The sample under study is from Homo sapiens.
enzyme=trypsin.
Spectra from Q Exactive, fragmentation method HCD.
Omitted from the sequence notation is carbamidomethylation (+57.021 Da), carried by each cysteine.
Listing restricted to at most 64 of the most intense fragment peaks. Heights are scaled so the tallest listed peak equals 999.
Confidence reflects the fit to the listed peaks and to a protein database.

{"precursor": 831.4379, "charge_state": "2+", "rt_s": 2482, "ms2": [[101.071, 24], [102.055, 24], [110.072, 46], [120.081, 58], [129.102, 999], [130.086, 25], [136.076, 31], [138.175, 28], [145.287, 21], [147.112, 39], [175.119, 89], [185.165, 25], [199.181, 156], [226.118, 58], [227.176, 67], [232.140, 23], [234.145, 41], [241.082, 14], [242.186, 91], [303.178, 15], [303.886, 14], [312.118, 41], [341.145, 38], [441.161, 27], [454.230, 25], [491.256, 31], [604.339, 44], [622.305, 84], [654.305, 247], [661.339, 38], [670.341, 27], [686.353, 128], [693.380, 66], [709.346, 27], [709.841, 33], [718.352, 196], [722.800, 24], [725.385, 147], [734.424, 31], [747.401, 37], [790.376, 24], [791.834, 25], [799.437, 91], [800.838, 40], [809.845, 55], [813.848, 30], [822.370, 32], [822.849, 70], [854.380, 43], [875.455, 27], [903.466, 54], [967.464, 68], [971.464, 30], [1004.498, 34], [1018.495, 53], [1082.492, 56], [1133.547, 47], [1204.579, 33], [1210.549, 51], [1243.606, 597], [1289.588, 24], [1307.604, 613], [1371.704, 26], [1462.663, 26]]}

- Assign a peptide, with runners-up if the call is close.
  LLKPQDLEM[Oxidation]QFQR
Confidence in the match: 99%

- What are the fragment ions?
  1307.604 -> y10+; 1243.606 -> y10-CH4SO+; 654.305 -> y10++; 718.352 -> y11++; 199.181 -> a2+; 686.353 -> y11-CH4SO++; 799.437 -> precursor-CH4SO++; 175.119 -> y1+; 622.305 -> y10-CH4SO++; 967.464 -> y7+; 227.176 -> b2+; 120.081 -> F immonium; 1082.492 -> y8+; 903.466 -> y7-CH4SO+; 1018.495 -> y8-CH4SO+; 1210.549 -> y9+; 854.380 -> y6+; 341.145 -> int(PQD); 661.339 -> y5-CH4SO+; 709.841 -> y11-NH3++; 709.346 -> y11-H2O++; 1371.704 -> y11-CH4SO+; 454.230 -> int(PQDL); 101.071 -> Q immonium; 1289.588 -> y10-H2O+; 102.055 -> E immonium; 303.178 -> y2+

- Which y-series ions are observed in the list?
  y1, y2, y6, y7, y8, y9, y10 and y11.

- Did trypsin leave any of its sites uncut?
  No, none.

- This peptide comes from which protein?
  Carnitine O-palmitoyltransferase 1, muscle isoform (CPT1B, Q92523), residues 354 to 366.